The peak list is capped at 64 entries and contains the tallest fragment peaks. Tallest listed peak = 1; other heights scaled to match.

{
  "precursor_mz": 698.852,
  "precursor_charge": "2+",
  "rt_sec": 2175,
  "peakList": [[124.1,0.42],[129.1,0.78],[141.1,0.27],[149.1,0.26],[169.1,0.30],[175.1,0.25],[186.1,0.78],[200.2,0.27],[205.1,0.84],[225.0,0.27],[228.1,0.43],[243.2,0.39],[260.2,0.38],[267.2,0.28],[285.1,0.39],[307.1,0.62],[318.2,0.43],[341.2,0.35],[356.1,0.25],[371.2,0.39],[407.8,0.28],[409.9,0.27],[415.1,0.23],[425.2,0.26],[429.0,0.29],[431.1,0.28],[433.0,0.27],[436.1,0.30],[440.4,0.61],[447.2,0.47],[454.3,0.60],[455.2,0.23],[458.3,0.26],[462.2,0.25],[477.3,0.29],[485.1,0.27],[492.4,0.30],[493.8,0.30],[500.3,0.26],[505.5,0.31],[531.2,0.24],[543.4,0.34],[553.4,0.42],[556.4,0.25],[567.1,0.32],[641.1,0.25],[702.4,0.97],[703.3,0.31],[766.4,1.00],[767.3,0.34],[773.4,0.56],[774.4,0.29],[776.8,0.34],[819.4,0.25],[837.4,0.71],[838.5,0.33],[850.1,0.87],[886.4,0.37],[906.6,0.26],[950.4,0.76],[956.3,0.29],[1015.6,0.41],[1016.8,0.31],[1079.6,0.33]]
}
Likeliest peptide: GM[Oxidation]IEIAPLAYM[Oxidation]R (0.99)
Theoretical neutral mass: 1395.6890 Da
Cleavages seen: 8 of 11
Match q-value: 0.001
From protein: PhoH-like protein (Ccel_0574, B8I731)
Position in protein: 213-224
Taxon: Ruminiclostridium cellulolyticum
Residues the ladder does not order: G1-M2, P7-L8, Y10-M11
Peak labels: 175.1 y(1); 205.1 b(2); 318.2 b(3); 447.2 b(4); 485.1 y(3); 531.2 y(9)-H2O++; 556.4 y(4); 766.4 y(6); 767.3 y(6) isotope; 837.4 y(7); 838.5 y(7) isotope; 950.4 y(8); 1079.6 y(9)

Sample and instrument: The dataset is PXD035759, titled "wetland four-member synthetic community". Sample conditions: organism: Ruminiclostridium cellulolyticum + Desulfovibrio vulgaris + Methanospirillum hungatei + Methanosaeta concilii; strain: H10 + Hildenborough + JF-1 + GP6; material: cells (quad-culture cell pellet); medium: modified VM medium with 10 g/L cellulose. The peptides come from proteins digested with trypsin. Instrument: LTQ Orbitrap Elite (fragmentation by HCD). Fragments were measured at unit resolution, so match them within 0.5 m/z.